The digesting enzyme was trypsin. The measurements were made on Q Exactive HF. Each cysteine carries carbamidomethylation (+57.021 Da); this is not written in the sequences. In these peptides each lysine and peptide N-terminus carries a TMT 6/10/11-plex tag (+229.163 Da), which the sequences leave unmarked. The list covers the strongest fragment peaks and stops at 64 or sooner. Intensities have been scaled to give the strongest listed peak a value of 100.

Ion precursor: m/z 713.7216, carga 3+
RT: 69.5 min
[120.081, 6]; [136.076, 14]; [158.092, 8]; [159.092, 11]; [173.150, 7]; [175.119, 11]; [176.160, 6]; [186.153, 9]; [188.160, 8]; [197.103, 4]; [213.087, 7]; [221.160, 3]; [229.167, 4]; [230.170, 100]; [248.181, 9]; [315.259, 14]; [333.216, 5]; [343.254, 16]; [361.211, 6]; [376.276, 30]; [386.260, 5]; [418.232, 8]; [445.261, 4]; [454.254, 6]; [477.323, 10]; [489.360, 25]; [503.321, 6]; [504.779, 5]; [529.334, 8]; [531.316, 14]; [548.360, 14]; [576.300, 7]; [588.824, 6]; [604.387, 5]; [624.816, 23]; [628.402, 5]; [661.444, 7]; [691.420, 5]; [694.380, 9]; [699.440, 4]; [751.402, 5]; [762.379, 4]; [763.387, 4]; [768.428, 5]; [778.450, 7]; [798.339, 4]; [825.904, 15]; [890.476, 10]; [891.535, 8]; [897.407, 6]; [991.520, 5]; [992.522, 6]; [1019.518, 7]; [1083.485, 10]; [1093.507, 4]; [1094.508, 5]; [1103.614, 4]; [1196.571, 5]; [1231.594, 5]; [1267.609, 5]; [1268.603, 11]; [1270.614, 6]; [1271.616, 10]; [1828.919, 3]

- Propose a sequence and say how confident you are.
  MGLYGREPDLSSDIK
Chance of being right: 0.99

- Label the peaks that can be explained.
  whole tag: 230.17
y1: 376.28
y2: 489.36
b9(2+): 624.82
b13(2+): 825.90
b3: 531.32
Y immonium: 136.08
b6-NH3: 890.48
b4: 694.38
b2: 418.23
y6: 891.54
y5: 778.45
b7-NH3: 1019.52
b6(2+): 454.25
a3: 503.32
b1: 361.21
y4: 691.42
y3: 604.39
b5: 751.40
b9-NH3: 1231.59
a1: 333.22
y8: 1103.61